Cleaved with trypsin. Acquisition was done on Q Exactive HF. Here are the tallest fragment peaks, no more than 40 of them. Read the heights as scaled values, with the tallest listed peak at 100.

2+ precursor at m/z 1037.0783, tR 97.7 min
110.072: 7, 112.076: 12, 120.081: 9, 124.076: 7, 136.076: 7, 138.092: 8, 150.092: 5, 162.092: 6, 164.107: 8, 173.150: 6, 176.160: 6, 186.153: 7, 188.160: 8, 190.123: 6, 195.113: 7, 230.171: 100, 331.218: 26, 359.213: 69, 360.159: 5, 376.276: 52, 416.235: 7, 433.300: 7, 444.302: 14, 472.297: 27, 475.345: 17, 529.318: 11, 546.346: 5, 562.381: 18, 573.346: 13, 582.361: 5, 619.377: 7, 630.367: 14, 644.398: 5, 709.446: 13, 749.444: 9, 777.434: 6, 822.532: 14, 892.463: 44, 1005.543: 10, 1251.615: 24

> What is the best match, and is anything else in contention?
[TMT6plex]-EITGFDLMDLFSVK[TMT6plex] (confidence 99%)

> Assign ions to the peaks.
immonium F (120.081); cleaved tag (230.171); a1 (331.218); b1 (359.213); internal DLM (360.159); y1 (376.276); a2 (444.302); b2 (472.297); y2 (475.345); y3 (562.381); b3 (573.346); b4 (630.367); y4 (709.446); a5 (749.444); b5 (777.434); y5 (822.532); b6 (892.463); b7 (1005.543); b9 (1251.615)

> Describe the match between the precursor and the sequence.
Theoretical m/z 1037.0708; mass error +7.3 ppm.

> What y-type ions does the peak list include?
y1, y2, y3, y4 and y5.

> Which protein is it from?
Collagen, type XXII, alpha 1 (Col22a1, E9Q7P1), residues 251 to 264.